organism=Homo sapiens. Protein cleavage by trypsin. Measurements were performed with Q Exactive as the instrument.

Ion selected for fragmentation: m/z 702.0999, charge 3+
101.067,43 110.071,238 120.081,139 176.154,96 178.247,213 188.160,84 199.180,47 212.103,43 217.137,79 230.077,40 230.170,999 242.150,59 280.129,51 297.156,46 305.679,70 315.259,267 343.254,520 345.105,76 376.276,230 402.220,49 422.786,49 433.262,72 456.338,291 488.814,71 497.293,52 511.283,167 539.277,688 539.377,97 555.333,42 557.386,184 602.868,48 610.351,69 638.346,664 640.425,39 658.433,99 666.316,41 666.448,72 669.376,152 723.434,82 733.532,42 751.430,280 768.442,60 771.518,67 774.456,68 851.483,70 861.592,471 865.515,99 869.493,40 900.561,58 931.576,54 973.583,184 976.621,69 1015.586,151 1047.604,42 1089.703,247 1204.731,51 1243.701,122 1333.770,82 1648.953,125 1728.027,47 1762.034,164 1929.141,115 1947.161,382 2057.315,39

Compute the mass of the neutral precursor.
A neutral mass of 2103.278 Da follows from (m/z − 1.00728) × 3.

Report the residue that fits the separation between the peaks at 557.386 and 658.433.
Delta = 101.047; match: threonine (T) (residue mass 101.048).

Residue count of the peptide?
A total of 12 residues.

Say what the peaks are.
230.170 whole tag, 343.254 b1, 861.592 y3, 456.338 b2, 315.259 a1, 1089.703 y5, 376.276 y1, 557.386 b3, 1762.034 y11, 1015.586 b7, 1648.953 y10, 1243.701 b9, 658.433 b4, 539.377 b3-H2O, 1333.770 y7, 488.814 y4++, 976.621 y4, 774.456 y9++, 771.518 b5, 900.561 b6, 1204.731 y6, 422.786 y3-NH3++, 602.868 y6++, 733.532 y2, 640.425 b4-H2O

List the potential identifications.
(+229.16)-ILTTIEDLDQK(+229.16)K(+229.16)
Match confidence: 0.99

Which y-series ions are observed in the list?
y1, y2, y3, y4, y5, y6, y7, y9, y10 and y11.

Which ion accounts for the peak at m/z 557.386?
m/z 557.386 is labelled b3, which refers to the first 3 residues (ILT), charge 1+.

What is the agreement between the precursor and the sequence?
Computed m/z 702.0993, giving +0.9 ppm error.